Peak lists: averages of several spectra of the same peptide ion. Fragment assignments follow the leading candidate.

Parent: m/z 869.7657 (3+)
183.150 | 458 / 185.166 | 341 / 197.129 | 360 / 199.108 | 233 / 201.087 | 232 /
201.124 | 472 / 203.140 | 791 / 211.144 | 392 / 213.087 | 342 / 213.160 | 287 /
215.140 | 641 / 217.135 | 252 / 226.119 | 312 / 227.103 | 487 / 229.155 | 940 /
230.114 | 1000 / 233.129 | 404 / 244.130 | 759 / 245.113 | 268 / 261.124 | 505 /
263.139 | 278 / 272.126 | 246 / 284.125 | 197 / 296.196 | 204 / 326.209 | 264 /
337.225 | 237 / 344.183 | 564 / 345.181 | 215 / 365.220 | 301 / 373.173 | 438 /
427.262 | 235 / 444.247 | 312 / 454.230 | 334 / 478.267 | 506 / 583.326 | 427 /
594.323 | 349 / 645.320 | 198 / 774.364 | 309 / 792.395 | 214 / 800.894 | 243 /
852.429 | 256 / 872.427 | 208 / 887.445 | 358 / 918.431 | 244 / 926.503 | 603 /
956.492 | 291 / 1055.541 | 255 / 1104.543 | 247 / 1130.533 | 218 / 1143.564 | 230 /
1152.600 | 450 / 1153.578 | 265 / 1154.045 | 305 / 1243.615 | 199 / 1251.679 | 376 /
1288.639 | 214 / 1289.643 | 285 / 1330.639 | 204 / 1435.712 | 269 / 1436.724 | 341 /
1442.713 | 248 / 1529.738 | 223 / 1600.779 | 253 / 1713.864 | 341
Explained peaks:
y2: 203.140
b2: 201.124
b4: 373.173
b13: 1442.713
b14: 1529.738
b15: 1600.779
b15++: 800.894
b16: 1713.864
b5-H2O: 454.230
a4: 345.181
ID: VTDGVVTDEIHYLSAIEEGNYVIA [90%]
Elemental formula: C116H179N27O41
Backbone bonds with an ion: 7 of 23
Protein match: DNA-directed RNA polymerase subunit beta (rpoB, P0A8V2)
Residues: 594-617
Taxon: Escherichia coli
Order taken from the database: V1-T2, D3-G4, V5-L13, E17-V22, I23-A24

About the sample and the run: Sample species: Escherichia coli. Fragmented using HCD.